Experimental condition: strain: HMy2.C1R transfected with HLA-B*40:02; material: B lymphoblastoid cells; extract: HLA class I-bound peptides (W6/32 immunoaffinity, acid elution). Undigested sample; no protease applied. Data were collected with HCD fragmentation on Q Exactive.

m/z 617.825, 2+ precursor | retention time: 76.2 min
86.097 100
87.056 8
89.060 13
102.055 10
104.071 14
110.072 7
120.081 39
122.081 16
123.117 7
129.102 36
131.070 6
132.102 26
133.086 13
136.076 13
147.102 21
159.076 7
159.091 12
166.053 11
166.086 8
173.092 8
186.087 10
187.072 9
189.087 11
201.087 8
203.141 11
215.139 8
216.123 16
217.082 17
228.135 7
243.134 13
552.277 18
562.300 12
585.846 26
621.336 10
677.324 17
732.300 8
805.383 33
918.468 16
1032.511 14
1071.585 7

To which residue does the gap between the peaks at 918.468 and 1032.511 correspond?
The interval measures 114.043 and matches asparagine (N), residue mass 114.043.

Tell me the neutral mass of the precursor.
From (m/z − 1.00728) × 2 we get 1233.635 Da.

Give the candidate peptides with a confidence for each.
REYLDQLNAL (confident, 99%)

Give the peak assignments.
132.10: y1, 203.14: y2, 562.30: b4, 677.32: b5, 805.38: b6, 918.47: b7, 1032.51: b8, 552.28: b9++, 186.09: int. NA, 228.14: int. LN, 86.10: Imm-L/I, 87.06: Imm-N, 102.06: Imm-E, 136.08: Imm-Y

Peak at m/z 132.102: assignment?
The ion y1 accounts for m/z 132.102: the last residue (L), charge 1+.

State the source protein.
Coiled-coil domain-containing protein 88B (CCDC88B, A6NC98), residues 1275 to 1284.

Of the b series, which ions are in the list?
b4, b5, b6, b7, b8 and b9.

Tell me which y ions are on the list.
y1 and y2.